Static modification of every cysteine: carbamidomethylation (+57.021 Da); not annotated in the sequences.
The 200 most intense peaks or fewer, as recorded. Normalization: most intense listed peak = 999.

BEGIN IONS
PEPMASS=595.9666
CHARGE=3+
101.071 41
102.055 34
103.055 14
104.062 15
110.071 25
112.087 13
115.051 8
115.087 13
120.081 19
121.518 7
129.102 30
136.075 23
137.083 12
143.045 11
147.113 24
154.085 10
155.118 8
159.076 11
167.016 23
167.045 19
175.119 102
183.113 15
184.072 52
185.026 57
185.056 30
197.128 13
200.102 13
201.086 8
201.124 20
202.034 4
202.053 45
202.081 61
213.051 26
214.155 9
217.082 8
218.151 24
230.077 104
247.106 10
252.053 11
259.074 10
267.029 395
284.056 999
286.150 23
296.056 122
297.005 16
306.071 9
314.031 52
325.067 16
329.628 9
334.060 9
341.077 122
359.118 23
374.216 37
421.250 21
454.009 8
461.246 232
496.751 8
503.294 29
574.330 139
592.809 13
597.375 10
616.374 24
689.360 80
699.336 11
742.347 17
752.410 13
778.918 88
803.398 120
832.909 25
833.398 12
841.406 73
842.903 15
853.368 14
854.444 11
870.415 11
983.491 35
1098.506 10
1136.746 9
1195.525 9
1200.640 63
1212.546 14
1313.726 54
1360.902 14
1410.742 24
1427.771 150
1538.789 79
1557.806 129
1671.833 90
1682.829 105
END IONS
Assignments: 175.119 [y1] | 374.216 [y3] | 461.246 [y4] | 574.330 [y5] | 689.360 [y6] | 803.398 [y7] | 1200.640 [y10] | 1313.726 [y11] | 1427.771 [y12] | 778.918 [y13^2] | 1671.833 [y14] | 230.077 [b2] | 359.118 [b3] | 742.347 [b6] | 870.415 [b7] | 983.491 [b8] | 1212.546 [b10] | 286.150 [y2-NH3] | 1410.742 [y12-NH3] | 1538.789 [y13-H2O] | 213.051 [b2-NH3] | 853.368 [b7-NH3] | 1195.525 [b10-NH3] | 202.081 [a2] | 101.071 [immonium Q] | 102.055 [immonium E] | 112.087 [immonium R-NH3]
Putative IDs:
  NDENIRQINDLSAQR, 35%
  NDENLRQLNDLSAQR, 30%
  NDENLRQINDLSAQR, 30%
Neutral mass: 1784.878 Da

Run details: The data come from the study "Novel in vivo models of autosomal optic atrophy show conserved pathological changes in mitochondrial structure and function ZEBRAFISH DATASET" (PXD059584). The sample was taken from Danio rerio. 25 larval heads lysed in LYSE buffer with beads and sonication; iST kit (PreOmics) digestion; C18 nano-LC (Ultimate 3000 RSLCnano) on Q Exactive, HCD; MaxQuant label-free quantification. The sample: material: larval heads. Digested with trypsin. Note that the instrument was Q Exactive. Fragments with a clear isotope pattern were recalculated as singly charged ions.